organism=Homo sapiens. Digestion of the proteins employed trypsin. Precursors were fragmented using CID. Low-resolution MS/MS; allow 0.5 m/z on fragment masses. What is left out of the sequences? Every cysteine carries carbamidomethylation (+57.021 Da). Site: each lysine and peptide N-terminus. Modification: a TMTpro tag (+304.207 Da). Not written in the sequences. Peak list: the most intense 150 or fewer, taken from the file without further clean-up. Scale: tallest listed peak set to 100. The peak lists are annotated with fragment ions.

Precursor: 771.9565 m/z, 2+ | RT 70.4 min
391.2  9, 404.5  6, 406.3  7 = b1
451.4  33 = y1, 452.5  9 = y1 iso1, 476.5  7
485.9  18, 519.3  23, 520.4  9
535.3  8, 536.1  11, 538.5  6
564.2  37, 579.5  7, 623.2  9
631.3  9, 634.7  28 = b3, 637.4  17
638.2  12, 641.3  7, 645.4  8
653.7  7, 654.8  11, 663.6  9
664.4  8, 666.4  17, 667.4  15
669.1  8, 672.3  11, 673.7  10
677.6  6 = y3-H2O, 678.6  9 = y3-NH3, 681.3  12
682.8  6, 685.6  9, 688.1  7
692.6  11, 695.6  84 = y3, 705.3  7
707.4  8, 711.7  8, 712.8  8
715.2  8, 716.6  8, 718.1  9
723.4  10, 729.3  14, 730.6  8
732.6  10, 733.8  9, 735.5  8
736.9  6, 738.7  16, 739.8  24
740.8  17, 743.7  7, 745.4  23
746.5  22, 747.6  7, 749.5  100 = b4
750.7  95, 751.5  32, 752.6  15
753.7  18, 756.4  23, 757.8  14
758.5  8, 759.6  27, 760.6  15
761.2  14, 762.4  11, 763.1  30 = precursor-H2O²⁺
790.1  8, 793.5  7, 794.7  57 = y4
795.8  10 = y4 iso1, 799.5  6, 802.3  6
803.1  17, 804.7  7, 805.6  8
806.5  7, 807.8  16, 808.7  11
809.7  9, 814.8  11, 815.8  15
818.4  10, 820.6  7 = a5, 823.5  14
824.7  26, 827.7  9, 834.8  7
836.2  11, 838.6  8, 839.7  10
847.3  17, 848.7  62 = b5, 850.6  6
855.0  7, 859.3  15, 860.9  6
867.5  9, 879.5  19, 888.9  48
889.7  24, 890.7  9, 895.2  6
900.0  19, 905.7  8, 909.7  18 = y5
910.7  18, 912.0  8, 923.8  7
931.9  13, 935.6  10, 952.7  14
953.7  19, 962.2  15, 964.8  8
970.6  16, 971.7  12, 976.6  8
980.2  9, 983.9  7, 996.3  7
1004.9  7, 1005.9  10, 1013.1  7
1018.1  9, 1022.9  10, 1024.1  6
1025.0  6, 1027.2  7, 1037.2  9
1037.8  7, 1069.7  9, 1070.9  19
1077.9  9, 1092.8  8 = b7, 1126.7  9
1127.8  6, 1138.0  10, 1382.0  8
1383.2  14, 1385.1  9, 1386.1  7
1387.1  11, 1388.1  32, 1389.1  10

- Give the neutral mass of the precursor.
  The m/z less the proton mass (1.00728), all multiplied by 2, is 1541.898 Da.

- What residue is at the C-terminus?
  It is lysine (K).

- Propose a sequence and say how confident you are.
  TIDDVPFK
Confidence: 0.95

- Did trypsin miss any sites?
  The peptide contains none.

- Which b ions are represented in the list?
  b1, b3, b4, b5 and b7.